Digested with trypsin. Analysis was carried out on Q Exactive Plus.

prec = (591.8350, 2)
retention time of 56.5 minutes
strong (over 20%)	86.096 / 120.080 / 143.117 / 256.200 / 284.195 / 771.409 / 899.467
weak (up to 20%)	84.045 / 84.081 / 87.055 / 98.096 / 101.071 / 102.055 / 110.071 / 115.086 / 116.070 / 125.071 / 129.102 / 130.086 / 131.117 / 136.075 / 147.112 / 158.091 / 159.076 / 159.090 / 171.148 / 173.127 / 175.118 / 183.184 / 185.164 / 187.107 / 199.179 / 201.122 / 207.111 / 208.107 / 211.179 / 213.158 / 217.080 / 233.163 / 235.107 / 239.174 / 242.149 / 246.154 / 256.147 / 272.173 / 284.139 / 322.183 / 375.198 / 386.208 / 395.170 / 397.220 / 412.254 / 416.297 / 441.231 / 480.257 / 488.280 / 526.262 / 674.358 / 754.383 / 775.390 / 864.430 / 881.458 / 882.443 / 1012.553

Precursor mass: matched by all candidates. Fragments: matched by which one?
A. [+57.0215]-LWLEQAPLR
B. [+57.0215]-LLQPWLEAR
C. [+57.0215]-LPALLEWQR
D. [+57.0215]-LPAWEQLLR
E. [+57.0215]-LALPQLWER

B, namely [+57.0215]-LLQPWLEAR.

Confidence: 85%
Peak labels: 143.117: a1 | 256.200: a2 | 771.409: y6 | 86.096: imm L/I | 899.467: y7 | 284.195: b2 | 246.154: y2 | 882.443: y7-NH3 | 175.118: y1 | 101.071: imm Q | 159.090: imm W | 84.045: imm E-H2O | 1012.553: y8 | 881.458: y7-H2O | 441.231: y7-H2O++ | 674.358: y5 | 284.139: internal PW | 488.280: y4 | 375.198: y3 | 754.383: y6-NH3 | 102.055: imm E | 242.149: internal LQ | 386.208: y6++ | 526.262: internal PWLE | 158.091: y1-NH3 | 412.254: b3 | 397.220: internal PWL